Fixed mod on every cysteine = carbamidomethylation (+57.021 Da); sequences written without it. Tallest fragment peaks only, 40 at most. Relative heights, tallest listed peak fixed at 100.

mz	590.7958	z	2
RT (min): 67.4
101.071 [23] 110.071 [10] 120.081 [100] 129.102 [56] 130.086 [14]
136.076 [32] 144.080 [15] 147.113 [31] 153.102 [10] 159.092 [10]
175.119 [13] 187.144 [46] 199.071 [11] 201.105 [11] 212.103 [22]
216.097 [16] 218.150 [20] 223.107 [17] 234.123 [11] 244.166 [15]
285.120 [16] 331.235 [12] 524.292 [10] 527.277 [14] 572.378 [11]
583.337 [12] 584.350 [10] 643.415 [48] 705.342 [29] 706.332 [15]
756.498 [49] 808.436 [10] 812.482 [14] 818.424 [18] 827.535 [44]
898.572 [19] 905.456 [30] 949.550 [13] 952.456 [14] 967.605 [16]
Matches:
1) GAFSLTNLDDK, probability 90%
Elemental formula: C51H81N13O19; Theoretical neutral mass: 1179.5772 Da; Intensity explained: 34%; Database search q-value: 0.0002; Organism: Bacteroides intestinalis; Residues whose order the peaks leave open: G1-F3, T6-D10
Peak assignments: 101.071 a2; 120.081 immonium F; 129.102 y1-H2O; 130.086 y1-NH3; 147.113 y1; 705.342 y6; 818.424 y7; 905.456 y8

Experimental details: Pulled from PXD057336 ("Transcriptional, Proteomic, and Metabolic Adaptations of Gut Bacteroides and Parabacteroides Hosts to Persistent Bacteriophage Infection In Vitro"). The enzyme used for digestion was trypsin. These are HCD spectra acquired on Orbitrap Exploris 480.